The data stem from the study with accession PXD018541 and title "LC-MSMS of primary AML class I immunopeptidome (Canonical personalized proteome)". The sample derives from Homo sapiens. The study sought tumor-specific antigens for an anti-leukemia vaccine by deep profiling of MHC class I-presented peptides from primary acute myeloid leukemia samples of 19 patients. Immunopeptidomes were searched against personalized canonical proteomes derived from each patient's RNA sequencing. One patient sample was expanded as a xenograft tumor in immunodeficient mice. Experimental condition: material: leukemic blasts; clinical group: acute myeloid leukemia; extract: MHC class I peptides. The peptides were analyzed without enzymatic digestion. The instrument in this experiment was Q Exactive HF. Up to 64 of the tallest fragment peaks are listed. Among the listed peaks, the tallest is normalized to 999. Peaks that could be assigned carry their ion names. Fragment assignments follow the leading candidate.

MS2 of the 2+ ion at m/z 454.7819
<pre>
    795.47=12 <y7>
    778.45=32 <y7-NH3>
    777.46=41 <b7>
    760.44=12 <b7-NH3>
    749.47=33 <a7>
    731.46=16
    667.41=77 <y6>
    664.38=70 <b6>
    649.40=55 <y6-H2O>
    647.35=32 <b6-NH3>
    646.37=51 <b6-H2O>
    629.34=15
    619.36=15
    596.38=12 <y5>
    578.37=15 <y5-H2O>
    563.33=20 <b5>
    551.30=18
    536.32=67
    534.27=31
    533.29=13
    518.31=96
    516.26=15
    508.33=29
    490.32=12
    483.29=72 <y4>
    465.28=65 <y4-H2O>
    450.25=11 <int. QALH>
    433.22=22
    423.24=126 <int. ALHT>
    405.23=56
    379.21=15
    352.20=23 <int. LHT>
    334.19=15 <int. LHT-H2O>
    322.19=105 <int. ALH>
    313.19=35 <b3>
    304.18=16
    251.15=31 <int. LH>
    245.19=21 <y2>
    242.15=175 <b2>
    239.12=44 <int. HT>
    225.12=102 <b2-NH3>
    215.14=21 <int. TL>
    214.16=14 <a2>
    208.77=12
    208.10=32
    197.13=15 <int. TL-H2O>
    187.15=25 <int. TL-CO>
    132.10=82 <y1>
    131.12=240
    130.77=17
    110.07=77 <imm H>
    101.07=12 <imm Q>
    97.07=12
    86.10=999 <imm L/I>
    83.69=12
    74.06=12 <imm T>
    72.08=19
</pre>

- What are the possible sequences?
  1. LQALHTLL 99%

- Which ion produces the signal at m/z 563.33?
  The peak at m/z 563.33 belongs to b5, i.e. the first 5 residues (LQALH), charge 1+.